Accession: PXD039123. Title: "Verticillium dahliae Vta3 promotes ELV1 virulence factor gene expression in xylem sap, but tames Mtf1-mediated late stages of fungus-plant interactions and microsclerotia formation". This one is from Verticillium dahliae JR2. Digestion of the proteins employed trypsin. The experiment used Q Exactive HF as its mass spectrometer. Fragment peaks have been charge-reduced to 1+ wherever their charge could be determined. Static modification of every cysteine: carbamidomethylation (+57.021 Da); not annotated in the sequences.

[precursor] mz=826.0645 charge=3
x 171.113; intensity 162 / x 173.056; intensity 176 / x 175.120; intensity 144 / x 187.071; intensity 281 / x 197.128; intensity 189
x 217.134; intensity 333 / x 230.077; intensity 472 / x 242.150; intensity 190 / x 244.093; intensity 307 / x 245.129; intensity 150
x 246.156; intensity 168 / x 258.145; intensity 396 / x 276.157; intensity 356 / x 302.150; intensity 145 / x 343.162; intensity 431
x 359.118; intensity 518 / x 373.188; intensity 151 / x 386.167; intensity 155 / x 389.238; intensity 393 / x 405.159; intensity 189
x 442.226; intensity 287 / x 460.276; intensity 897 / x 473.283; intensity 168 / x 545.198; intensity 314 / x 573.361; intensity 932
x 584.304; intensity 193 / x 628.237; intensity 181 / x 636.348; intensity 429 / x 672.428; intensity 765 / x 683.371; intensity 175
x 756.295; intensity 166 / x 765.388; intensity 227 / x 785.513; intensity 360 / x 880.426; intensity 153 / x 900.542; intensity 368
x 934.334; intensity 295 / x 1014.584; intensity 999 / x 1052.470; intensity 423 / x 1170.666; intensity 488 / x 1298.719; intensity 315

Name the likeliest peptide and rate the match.
DGGEWTQCPFGAGVNDLVIAIEK
How sure: 0.99

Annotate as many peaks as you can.
  276.157 y_2
  389.238 y_3
  460.276 y_4
  573.361 y_5
  672.428 y_6
  785.513 y_7
  900.542 y_8
  1014.584 y_9
  1170.666 y_11
  1298.719 y_13
  173.056 b_2
  230.077 b_3
  359.118 b_4
  545.198 b_5
  934.334 b_8
  258.145 y_2-H2O
  628.237 b_6-H2O
  756.295 b_7-H2O
  187.071 internal GE
  217.134 internal PF-CO
  244.093 internal GGE
  245.129 internal PF
  302.150 internal PFG
  343.162 internal NDL
  373.188 internal PFGA
  386.167 internal GVND
  405.159 internal CPF
  442.226 internal VNDL

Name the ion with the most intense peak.
The annotation at m/z 1014.584 is y_9, which stands for the last 9 residues (NDLVIAIEK), charge 1+.